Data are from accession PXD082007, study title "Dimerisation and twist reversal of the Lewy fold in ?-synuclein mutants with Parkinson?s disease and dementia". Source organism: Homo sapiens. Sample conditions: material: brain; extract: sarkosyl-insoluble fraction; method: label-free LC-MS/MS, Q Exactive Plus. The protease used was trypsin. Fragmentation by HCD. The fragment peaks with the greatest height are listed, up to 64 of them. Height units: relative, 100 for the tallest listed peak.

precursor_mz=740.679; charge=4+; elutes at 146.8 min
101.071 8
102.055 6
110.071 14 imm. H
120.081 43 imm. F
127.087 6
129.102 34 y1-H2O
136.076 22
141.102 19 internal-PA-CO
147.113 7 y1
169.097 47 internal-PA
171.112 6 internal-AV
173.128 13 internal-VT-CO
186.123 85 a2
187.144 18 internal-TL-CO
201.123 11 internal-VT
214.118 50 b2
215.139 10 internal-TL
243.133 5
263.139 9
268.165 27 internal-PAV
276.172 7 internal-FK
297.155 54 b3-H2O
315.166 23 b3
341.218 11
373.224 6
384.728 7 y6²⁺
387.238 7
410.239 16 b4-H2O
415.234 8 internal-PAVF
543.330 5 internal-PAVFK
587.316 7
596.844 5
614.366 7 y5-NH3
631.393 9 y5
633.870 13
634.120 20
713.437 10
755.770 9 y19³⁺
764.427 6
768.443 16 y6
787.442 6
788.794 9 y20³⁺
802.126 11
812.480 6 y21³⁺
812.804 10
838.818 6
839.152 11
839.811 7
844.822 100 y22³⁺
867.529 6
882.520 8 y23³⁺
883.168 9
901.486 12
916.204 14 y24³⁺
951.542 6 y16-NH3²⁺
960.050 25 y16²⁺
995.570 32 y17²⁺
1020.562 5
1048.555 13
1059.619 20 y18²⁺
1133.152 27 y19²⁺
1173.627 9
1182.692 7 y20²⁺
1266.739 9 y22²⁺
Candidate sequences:
1. NVTLPAVFKAPIRPDIVNFVHTNLRK | 0.99
Matched intensity: 77%
Species: Homo sapiens
Neutral mass: 2958.687 Da
Residues whose order the peaks leave open: N1-V2, P11-V20, T22-R25